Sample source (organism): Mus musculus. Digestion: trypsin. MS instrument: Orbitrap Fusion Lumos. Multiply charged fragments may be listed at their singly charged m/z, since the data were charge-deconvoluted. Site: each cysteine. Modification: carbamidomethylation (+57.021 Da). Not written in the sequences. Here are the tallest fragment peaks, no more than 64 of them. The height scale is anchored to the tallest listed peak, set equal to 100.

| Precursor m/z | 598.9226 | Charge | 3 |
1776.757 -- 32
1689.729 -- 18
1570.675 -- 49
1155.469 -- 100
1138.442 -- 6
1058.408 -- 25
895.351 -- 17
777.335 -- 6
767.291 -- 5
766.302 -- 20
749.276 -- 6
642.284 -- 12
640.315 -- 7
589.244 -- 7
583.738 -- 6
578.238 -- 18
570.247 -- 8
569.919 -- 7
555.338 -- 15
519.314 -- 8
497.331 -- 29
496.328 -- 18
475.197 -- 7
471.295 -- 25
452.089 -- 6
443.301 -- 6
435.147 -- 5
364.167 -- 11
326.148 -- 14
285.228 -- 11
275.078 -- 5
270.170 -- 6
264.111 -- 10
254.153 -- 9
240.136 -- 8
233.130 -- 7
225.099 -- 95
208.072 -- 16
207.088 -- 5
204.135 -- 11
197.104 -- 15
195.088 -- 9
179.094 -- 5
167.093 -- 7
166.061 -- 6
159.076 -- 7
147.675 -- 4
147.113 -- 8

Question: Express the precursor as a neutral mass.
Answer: That works out to 1793.746 Da: (m/z − 1.00728) × 3.

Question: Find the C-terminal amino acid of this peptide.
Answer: Residue: lysine (K).

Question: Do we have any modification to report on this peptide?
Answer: None.

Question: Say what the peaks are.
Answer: y1 (147.113) | y2 (204.135) | y3 (364.167) | y6 (766.302) | y7 (895.351) | y8 (1058.408) | y9 (1155.469) | y9^2 (578.238) | y10^2 (642.284) | y13 (1570.675) | y14^3 (569.919) | b2 (225.099) | b3 (326.148) | b6 (640.315) | y4-NH3 (475.197) | y5-NH3 (589.244) | y6-NH3 (749.276) | y9-NH3 (1138.442) | y13-NH3^2 (777.335) | y14-H2O (1689.729) | b2-H2O (207.088) | a2 (197.104) | internal-TG (159.076)

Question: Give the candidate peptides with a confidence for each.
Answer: SHTGEKPYECNQCGK (99%)